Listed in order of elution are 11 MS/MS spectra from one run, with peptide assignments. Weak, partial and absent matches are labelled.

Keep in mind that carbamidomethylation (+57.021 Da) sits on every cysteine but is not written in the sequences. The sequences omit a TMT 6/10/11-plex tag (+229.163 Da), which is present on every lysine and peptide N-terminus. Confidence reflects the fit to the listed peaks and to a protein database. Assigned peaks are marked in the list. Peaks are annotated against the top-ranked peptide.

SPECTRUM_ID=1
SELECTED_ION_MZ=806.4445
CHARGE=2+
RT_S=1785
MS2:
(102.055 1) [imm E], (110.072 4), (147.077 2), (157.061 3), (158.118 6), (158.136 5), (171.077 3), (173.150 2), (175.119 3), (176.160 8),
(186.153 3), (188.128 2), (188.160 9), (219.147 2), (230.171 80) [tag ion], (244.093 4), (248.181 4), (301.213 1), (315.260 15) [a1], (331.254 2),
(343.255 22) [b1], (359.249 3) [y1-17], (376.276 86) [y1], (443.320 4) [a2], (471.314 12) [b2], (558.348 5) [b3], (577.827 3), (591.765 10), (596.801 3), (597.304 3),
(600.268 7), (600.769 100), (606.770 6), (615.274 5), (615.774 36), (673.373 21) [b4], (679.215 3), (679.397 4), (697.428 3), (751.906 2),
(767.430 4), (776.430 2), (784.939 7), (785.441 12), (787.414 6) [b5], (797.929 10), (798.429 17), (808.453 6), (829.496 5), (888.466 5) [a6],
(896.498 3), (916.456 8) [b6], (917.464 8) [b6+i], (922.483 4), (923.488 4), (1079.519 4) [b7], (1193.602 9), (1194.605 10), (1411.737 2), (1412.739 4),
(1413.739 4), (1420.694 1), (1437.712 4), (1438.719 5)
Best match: LQSDNEYRK via the M+1 peak (high)

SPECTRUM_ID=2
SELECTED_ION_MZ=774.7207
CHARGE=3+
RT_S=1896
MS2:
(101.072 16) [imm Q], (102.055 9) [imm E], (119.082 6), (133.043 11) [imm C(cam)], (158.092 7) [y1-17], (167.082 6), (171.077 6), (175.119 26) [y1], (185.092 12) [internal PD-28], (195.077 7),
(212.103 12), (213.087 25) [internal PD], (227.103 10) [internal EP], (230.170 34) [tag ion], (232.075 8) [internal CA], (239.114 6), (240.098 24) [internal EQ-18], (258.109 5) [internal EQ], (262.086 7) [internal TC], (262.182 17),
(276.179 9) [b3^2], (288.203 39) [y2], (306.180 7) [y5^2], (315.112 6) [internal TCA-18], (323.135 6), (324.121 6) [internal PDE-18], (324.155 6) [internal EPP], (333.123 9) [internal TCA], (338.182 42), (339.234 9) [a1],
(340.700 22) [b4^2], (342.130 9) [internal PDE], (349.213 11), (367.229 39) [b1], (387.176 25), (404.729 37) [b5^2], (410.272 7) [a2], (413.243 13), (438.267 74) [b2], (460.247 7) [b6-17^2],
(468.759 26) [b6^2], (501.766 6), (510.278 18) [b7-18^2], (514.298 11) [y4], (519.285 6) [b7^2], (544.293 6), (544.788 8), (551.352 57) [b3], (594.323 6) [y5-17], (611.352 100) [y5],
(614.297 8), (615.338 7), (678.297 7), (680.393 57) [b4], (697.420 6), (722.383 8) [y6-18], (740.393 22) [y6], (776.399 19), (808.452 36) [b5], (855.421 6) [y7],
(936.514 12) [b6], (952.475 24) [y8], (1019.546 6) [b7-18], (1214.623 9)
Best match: HALEQQTCATPDEPPELR via the M+1 peak (very high)

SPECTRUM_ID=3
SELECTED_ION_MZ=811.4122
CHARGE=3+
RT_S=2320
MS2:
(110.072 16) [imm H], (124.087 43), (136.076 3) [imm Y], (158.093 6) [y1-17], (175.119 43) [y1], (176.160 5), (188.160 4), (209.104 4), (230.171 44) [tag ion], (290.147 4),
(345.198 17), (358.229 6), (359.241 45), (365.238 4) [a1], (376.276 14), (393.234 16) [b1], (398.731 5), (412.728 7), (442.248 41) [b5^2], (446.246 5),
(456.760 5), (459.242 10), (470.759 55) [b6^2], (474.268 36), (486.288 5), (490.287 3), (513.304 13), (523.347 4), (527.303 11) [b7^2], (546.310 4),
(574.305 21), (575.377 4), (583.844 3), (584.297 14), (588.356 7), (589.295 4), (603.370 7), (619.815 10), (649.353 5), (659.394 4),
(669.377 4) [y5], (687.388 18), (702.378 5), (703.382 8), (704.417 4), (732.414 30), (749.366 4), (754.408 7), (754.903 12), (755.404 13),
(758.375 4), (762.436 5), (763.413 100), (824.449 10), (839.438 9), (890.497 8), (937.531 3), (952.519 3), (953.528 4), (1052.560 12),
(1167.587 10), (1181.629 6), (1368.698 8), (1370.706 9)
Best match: YLHPE[Methyl]GLPSDYTM[Oxidation]SFLFR (very low); alternatively YLHPE[Methyl]GLP[Oxidation]SDYTMSFLFR (very low)

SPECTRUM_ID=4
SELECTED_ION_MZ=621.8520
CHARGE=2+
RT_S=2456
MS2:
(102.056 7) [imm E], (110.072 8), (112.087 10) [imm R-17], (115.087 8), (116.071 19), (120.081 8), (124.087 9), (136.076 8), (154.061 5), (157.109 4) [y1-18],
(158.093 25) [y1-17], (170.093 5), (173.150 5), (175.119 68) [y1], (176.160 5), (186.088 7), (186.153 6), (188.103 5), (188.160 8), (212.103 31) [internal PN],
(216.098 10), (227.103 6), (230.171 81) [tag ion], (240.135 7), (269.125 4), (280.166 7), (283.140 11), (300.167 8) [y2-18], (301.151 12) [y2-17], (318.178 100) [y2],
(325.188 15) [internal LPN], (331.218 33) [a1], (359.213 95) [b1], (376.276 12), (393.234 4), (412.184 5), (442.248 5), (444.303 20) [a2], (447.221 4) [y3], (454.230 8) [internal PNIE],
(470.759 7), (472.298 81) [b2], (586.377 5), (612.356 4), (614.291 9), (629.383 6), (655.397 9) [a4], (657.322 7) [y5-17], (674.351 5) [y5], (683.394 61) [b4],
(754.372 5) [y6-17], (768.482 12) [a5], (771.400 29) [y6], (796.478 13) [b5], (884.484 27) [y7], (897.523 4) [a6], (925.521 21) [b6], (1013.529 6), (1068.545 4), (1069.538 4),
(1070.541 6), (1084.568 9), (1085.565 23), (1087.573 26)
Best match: ELPNIEE[Methyl]R (high)

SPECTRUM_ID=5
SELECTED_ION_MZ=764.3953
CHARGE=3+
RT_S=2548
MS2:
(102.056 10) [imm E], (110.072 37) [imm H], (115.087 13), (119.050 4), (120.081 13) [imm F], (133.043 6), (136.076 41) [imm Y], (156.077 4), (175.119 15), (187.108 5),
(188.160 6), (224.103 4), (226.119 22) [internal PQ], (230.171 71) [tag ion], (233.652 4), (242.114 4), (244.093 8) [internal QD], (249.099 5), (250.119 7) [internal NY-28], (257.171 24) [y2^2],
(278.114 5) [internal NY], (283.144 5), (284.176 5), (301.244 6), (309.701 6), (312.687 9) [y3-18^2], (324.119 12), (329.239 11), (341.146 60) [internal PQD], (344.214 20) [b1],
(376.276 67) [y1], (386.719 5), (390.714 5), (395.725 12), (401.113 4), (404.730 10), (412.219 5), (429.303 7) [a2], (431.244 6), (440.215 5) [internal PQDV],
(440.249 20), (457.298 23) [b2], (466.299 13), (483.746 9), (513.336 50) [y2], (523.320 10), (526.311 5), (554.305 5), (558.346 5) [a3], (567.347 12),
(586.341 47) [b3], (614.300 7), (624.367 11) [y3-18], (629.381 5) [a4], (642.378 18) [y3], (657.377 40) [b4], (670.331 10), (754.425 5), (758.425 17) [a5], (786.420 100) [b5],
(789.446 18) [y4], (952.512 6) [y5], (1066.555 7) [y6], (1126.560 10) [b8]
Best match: NLEAEPQDVNYFEHK (very high)

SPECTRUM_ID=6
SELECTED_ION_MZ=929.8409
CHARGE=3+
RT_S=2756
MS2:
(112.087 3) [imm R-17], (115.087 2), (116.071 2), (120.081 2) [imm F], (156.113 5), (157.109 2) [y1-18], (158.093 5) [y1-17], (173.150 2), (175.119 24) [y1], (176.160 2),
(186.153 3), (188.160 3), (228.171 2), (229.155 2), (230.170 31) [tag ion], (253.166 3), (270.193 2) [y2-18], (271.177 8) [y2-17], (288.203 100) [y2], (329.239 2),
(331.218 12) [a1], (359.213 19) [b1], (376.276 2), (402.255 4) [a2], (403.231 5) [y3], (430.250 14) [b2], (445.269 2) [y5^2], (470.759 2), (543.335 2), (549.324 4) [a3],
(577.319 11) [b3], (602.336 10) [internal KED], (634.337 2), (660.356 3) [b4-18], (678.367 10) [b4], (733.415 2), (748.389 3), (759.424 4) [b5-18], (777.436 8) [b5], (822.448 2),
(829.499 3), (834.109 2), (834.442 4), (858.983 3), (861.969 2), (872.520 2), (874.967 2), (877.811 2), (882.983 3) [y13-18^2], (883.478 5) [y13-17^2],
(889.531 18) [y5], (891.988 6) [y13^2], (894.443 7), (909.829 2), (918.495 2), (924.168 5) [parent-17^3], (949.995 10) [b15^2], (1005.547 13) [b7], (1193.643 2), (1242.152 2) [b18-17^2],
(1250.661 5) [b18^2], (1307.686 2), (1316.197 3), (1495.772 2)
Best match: EAFTVIDQNRDGIID[Dehydrated]KEDLR (low); alternatively EAFTVIDQNRD[Dehydrated]GIIDKEDLR (low)

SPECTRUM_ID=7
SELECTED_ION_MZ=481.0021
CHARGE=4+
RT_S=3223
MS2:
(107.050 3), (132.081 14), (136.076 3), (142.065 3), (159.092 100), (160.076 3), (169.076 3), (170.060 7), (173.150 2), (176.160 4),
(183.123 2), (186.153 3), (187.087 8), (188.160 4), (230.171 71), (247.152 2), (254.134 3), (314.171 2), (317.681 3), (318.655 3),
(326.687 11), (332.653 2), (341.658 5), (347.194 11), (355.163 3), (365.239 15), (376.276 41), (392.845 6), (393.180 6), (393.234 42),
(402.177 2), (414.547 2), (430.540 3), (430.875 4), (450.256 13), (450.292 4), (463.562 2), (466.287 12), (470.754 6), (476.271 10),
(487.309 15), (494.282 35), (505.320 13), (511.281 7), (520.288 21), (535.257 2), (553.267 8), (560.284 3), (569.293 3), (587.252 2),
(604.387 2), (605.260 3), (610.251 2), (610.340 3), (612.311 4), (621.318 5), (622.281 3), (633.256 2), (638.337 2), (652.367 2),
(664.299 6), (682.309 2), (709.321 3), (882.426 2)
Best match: unknown

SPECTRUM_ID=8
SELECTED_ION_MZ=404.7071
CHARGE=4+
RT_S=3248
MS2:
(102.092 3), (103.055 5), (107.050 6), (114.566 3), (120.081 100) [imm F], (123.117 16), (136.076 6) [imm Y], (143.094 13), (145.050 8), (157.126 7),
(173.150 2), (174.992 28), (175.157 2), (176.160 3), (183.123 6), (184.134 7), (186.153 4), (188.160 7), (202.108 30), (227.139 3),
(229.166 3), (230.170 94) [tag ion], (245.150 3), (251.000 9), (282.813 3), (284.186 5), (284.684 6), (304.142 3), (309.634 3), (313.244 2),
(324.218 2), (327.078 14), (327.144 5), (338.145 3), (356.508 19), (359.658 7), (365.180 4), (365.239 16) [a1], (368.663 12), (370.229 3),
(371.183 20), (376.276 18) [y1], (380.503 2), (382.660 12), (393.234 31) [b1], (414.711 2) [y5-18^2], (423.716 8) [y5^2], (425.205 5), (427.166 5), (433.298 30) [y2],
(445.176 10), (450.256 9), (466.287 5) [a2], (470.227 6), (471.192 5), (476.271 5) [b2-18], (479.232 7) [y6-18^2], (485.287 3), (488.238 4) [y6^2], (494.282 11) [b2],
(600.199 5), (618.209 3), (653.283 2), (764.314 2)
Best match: YTFEIFDGK with a calcium ion in place of two protons (+37.947 Da) (unlocalised) (high)

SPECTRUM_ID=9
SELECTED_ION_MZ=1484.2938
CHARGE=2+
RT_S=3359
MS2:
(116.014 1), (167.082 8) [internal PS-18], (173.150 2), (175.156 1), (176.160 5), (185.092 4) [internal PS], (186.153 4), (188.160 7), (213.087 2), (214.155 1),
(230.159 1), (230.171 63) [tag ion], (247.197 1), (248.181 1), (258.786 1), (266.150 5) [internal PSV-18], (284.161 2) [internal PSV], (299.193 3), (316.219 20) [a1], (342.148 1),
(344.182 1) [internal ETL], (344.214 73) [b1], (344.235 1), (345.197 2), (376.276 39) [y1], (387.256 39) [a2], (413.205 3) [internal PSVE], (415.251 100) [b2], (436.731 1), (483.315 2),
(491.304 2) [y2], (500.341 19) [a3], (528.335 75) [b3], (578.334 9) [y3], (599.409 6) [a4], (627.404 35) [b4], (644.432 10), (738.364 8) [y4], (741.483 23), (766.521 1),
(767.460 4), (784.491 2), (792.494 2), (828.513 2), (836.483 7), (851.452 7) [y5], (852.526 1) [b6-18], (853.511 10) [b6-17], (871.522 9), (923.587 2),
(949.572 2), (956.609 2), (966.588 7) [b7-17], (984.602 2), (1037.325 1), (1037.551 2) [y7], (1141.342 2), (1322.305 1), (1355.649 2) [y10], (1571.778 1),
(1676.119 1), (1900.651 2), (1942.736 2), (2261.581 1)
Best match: NAIVRSLPSVETLGCTSVICSDK via the M+3 peak (moderate); alternatively N[Deamidated]AIVRSLPSVETLGCTSVICSDK via the M+2 peak (very low)

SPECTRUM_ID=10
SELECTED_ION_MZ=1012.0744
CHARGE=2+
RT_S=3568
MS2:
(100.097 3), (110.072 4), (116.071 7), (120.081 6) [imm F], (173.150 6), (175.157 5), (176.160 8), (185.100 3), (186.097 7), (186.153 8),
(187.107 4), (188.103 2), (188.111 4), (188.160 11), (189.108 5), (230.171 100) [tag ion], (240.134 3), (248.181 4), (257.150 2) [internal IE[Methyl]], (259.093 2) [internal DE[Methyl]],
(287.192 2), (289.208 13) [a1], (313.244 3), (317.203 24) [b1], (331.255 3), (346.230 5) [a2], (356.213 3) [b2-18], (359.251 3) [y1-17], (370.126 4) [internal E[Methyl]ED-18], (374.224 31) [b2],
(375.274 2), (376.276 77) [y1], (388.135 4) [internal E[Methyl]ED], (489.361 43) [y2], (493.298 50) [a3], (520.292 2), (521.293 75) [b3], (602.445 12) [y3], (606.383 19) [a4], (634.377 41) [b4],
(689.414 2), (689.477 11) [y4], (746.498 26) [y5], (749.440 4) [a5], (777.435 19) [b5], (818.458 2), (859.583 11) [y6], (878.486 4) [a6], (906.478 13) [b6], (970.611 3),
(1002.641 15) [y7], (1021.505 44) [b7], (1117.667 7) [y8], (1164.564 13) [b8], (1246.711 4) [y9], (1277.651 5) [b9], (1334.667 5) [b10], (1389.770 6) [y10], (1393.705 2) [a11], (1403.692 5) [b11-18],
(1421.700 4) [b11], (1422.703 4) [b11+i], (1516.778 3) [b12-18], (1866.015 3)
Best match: SGFIE[Methyl]EDE[Methyl]LGSILK (high)

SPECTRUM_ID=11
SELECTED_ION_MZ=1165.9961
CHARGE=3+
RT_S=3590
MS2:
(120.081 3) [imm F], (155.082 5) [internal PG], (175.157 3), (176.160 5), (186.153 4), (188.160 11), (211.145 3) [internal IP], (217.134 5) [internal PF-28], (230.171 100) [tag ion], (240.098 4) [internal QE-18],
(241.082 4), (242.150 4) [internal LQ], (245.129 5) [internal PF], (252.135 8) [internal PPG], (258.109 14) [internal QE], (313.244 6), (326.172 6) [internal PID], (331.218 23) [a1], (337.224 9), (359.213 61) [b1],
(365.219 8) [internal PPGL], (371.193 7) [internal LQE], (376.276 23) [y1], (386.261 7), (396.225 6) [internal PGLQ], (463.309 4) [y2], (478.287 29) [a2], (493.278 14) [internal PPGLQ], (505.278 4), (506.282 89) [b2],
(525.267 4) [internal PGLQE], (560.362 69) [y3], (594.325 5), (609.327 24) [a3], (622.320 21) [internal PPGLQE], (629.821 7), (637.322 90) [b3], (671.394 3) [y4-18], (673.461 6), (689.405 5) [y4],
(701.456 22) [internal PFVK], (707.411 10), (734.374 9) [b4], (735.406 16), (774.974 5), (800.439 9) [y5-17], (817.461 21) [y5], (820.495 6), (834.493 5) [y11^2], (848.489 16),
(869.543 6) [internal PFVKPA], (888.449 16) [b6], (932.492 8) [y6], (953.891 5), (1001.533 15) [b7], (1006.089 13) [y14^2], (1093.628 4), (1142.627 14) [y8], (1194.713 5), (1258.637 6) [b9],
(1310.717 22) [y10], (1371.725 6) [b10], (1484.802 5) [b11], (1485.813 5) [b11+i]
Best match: EFMPPGLQELIPFVKPAPIDQEPSK via the M+1 peak (very high)

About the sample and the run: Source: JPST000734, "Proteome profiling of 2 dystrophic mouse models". Species of origin: Mus musculus. Conditions of this sample: strain: C57BL/6 background; material: tibialis anterior muscle; health: mixed: healthy and Duchenne muscular dystrophy models; multiplexed genotypes: wild type, mdx, mdx52 (3 mice each); fraction: IEF fraction 43. The proteins were cleaved with trypsin. Mass spectrometer Q Exactive, fragmentation HCD.